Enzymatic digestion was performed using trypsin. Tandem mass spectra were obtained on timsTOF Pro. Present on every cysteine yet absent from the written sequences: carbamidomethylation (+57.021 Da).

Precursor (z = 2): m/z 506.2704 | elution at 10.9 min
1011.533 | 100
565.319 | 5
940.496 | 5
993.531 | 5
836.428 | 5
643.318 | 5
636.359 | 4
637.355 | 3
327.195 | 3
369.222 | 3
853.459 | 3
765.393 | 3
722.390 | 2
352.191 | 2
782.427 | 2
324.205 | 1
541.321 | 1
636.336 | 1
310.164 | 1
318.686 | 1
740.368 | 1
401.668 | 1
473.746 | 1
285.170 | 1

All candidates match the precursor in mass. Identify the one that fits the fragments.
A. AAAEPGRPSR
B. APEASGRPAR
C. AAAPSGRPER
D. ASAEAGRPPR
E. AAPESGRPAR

Candidate D. Matched b and y ions per candidate: 1 for A, 1 for B, 1 for C, 7 for D and 1 for E.

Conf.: 99%
Fragment assignments:
| m/z | ion |
|---|---|
| 318.686 | y6-NH3^2+ |
| 327.195 | y6^2+ |
| 352.191 | y3-NH3 |
| 369.222 | y3 |
| 565.319 | y5-NH3 |
| 636.359 | y6-NH3 |
| 643.318 | b7 |
| 740.368 | b8 |
| 765.393 | y7-NH3 |
| 782.427 | y7 |
| 836.428 | y8-NH3 |
| 853.459 | y8 |
| 940.496 | y9 |
| 1011.533 | precursor |